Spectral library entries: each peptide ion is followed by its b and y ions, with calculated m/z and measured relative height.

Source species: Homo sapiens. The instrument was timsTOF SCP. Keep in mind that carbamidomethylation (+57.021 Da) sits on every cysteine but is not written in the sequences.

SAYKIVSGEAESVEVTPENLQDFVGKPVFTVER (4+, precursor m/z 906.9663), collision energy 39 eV
mz 304.162 intens 33 "y2"
mz 375.213 intens 47 "b7^2+"
mz 403.230 intens 55 "y3"
mz 424.237 intens 100 "y7^2+"
mz 450.235 intens 35 "b4"
mz 468.245 intens 63 "b9^2+"
mz 503.764 intens 41 "b10^2+"
mz 504.278 intens 36 "y4"
mz 516.795 intens 34 "y9^2+"
mz 563.319 intens 61 "b5"
mz 568.285 intens 68 "b11^2+"
mz 611.801 intens 40 "b12^2+"
mz 651.346 intens 34 "y5"
mz 661.335 intens 18 "b13^2+"
mz 662.387 intens 43 "b6"
mz 725.857 intens 68 "b14^2+"
mz 749.419 intens 58 "b7"
mz 750.414 intens 34 "y6"
mz 761.407 intens 56 "y13^2+"
mz 775.391 intens 58 "b15^2+"
mz 806.441 intens 16 "b8"
mz 825.915 intens 34 "b16^2+"
mz 847.467 intens 33 "y7"
mz 874.970 intens 48 "y15^2+"
mz 935.483 intens 47 "b9"
mz 988.018 intens 39 "y17^2+"
mz 1006.520 intens 16 "b10"
mz 1032.584 intens 42 "y9"
mz 1038.542 intens 55 "y18^2+"
mz 1052.526 intens 55 "b20^2+"
mz 1131.652 intens 8 "y10"
mz 1135.563 intens 31 "b11"
mz 1152.597 intens 35 "y20^2+"
mz 1321.663 intens 14 "b13"

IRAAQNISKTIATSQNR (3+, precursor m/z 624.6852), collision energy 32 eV
mz 289.162 intens 11 "y2"
mz 341.230 intens 3 "b3"
mz 384.230 intens 21 "b7^2+"
mz 395.214 intens 22 "y7^2+"
mz 412.267 intens 16 "b4"
mz 417.220 intens 16 "y3"
mz 427.746 intens 17 "b8^2+"
mz 491.793 intens 28 "b9^2+"
mz 504.252 intens 27 "y4"
mz 509.786 intens 29 "y9^2+"
mz 540.325 intens 19 "b5"
mz 542.317 intens 25 "b10^2+"
mz 553.302 intens 39 "y10^2+"
mz 598.859 intens 19 "b11^2+"
mz 605.300 intens 63 "y5"
mz 634.378 intens 21 "b12^2+"
mz 654.368 intens 28 "b6"
mz 666.865 intens 19 "y12^2+"
mz 676.337 intens 100 "y6"
mz 684.902 intens 20 "b13^2+"
mz 730.894 intens 19 "y13^2+"
mz 766.413 intens 3 "y14^2+"
mz 767.452 intens 27 "b7"
mz 789.421 intens 40 "y7"
mz 792.447 intens 18 "b15^2+"
mz 801.932 intens 18 "y15^2+"
mz 849.468 intens 8 "b16^2+"
mz 854.484 intens 31 "b8"
mz 890.469 intens 25 "y8"
mz 982.579 intens 7 "b9"
mz 1018.564 intens 16 "y9"

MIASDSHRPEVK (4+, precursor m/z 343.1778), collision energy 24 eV
mz 246.181 intens 80 "y2"
mz 383.222 intens 24 "y6^2+"
mz 426.738 intens 62 "y7^2+"
mz 472.277 intens 100 "y4"
mz 527.767 intens 57 "y9^2+"
mz 563.286 intens 83 "y10^2+"
mz 628.378 intens 29 "y5"
mz 852.469 intens 33 "y7"
mz 967.496 intens 75 "y8"

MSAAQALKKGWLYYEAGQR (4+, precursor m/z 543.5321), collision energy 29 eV
mz 290.117 intens 57 "b3"
mz 360.199 intens 43 "y3"
mz 431.236 intens 96 "y4"
mz 489.213 intens 65 "b5"
mz 560.250 intens 43 "b6"
mz 560.279 intens 100 "y5"
mz 723.342 intens 52 "y6"
mz 749.894 intens 89 "y12^2+"
mz 806.421 intens 50 "b14^2+"
mz 806.436 intens 67 "y13^2+"
mz 886.405 intens 9 "y7"
mz 929.524 intens 37 "b9"
mz 1185.569 intens 39 "y9"

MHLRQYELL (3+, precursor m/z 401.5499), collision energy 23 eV
mz 269.107 intens 65 "b2"
mz 269.650 intens 81 "b4^2+"
mz 333.679 intens 85 "b5^2+"
mz 382.191 intens 42 "b3"
mz 415.211 intens 100 "b6^2+"
mz 479.732 intens 84 "b7^2+"
mz 538.292 intens 27 "b4"
mz 666.350 intens 29 "b5"
mz 829.414 intens 50 "b6"
mz 958.456 intens 42 "b7"

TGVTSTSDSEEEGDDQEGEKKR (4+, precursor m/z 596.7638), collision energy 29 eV
mz 258.145 intens 44 "b3"
mz 303.214 intens 26 "y2"
mz 309.190 intens 32 "y5^2+"
mz 359.193 intens 19 "b4"
mz 431.309 intens 43 "y3"
mz 437.741 intens 58 "y7^2+"
mz 446.225 intens 23 "b5"
mz 495.254 intens 31 "y8^2+"
mz 552.768 intens 48 "y9^2+"
mz 560.352 intens 5 "y4"
mz 581.278 intens 100 "y10^2+"
mz 617.373 intens 35 "y5"
mz 634.304 intens 5 "b7"
mz 645.800 intens 53 "y11^2+"
mz 710.321 intens 38 "y12^2+"
mz 746.416 intens 9 "y6"
mz 749.331 intens 13 "b8"
mz 774.842 intens 39 "y13^2+"
mz 818.358 intens 25 "y14^2+"
mz 836.363 intens 16 "b9"
mz 874.474 intens 32 "y7"
mz 965.406 intens 5 "b10"

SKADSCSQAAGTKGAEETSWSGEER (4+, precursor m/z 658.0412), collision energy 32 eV
mz 287.171 intens 44 "b3"
mz 289.132 intens 26 "y5^2+"
mz 304.162 intens 47 "y2"
mz 368.650 intens 51 "b7^2+"
mz 382.172 intens 67 "y6^2+"
mz 402.198 intens 81 "b4"
mz 432.679 intens 40 "b8^2+"
mz 433.204 intens 28 "y3"
mz 468.198 intens 42 "b9^2+"
mz 489.230 intens 15 "b5"
mz 490.226 intens 44 "y4"
mz 503.717 intens 63 "b10^2+"
mz 540.733 intens 34 "y9^2+"
mz 577.258 intens 100 "y5"
mz 582.751 intens 37 "b12^2+"
mz 605.255 intens 7 "y10^2+"
mz 649.261 intens 23 "b6"
mz 736.293 intens 37 "b7"
mz 763.337 intens 29 "y6"
mz 775.349 intens 32 "b16^2+"
mz 812.366 intens 35 "y15^2+"
mz 839.870 intens 45 "b17^2+"
mz 847.884 intens 76 "y16^2+"
mz 850.369 intens 40 "y7"
mz 864.352 intens 13 "b8"
mz 933.910 intens 22 "b19^2+"
mz 947.432 intens 17 "y18^2+"
mz 951.417 intens 13 "y8"
mz 1163.498 intens 6 "b23^2+"